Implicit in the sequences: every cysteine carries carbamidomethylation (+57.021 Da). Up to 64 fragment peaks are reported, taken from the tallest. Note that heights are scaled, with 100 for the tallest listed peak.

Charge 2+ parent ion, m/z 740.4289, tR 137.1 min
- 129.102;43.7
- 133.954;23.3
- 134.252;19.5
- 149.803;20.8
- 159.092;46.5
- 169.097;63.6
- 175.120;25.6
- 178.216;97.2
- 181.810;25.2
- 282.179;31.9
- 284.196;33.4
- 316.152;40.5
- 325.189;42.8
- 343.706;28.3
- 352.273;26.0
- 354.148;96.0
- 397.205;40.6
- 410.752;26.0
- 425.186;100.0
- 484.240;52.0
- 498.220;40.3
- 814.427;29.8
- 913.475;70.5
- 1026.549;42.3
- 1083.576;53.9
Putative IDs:
#1 LGLLGLAN[Ammonia-loss]SLAIEGR, probability 0.35
Explained peaks: 913.48 = y9, 1083.58 = y11, 1026.55 = y10, 284.20 = b3, 175.12 = y1

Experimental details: Taxonomy: Homo sapiens. Protein digestion was performed with trypsin. Data were collected on Orbitrap Fusion Lumos.